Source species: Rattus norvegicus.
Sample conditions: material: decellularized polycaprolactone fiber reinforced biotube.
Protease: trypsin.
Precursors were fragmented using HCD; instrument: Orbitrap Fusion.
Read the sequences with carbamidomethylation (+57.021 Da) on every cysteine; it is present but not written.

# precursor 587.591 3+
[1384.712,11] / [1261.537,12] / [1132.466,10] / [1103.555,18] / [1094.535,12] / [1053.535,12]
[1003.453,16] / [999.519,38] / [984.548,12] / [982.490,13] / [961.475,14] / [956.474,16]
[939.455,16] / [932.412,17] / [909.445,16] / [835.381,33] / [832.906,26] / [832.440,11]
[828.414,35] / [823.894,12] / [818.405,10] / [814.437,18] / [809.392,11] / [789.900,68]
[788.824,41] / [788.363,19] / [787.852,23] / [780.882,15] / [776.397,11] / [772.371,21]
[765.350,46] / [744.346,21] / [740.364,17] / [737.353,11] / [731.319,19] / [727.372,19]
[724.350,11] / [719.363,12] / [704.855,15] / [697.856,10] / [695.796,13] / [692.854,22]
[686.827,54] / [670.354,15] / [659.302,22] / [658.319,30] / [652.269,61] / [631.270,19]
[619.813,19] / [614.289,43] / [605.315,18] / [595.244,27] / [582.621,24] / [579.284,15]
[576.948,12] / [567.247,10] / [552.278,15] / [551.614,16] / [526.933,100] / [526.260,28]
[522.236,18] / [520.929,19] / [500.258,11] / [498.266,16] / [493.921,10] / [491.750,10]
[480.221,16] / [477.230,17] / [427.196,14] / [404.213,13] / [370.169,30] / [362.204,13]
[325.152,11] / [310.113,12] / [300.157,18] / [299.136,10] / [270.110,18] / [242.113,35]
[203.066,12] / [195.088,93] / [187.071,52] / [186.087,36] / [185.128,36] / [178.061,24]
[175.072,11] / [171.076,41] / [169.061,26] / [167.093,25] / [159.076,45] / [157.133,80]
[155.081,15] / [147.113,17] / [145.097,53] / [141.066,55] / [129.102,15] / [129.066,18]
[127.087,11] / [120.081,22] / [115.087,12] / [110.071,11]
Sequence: ADSDGPDFQTIHDNTK
Certainty: 0.90
Chemical formula: C73H109N21O30
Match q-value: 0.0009
Protein match: Vacuolar protein sorting 13 homolog C (Vps13c, A0A8I5ZMR7)
Protein's organism: Rattus norvegicus
Precursor neutral mass: 1759.751 Da
Order taken from the database: A1-D2, P6-D7, N14-T15
Fragment ions: 110.071 [Imm-H] | 120.081 [Imm-F] | 129.102 [y1-18] | 147.113 [y1] | 159.076 [a2] | 169.061 [b2-18] | 187.071 [b2] | 270.110 [DGP internal] | 299.136 [y5-17^2+] | 362.204 [y3] | 477.230 [y4] | 480.221 [IHDN internal] | 552.278 [y9^2+] | 614.289 [y5] | 658.319 [y11^2+] | 686.827 [y12^2+] | 727.372 [y6] | 744.346 [y13^2+] | 787.852 [y14^2+] | 828.414 [y7] | 939.455 [y8-17] | 956.474 [y8] | 1103.555 [y9]